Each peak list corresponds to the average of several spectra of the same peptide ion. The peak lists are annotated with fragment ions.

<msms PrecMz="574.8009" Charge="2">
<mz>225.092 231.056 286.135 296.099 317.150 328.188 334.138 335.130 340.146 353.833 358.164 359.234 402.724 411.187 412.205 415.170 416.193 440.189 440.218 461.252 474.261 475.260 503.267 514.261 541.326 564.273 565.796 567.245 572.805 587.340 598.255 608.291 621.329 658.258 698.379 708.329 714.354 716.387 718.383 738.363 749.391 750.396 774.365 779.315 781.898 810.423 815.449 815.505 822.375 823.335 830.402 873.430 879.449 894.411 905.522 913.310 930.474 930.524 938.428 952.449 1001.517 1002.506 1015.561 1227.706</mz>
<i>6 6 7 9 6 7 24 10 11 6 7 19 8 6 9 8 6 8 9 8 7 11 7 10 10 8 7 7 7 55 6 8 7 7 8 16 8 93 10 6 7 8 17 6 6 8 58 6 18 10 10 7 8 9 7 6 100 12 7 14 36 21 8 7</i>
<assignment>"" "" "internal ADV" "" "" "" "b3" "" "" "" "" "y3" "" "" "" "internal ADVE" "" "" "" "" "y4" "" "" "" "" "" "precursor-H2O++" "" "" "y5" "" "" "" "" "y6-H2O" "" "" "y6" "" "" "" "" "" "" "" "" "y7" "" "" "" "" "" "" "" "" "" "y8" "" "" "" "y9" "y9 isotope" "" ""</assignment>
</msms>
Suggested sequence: FADVELDALR
Probability correct: 0.99
Calculated mass: 1147.5873 Da
Bond coverage: 7 of 9

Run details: The specimen is from Zea mays. For these spectra the fragmentation method was CID.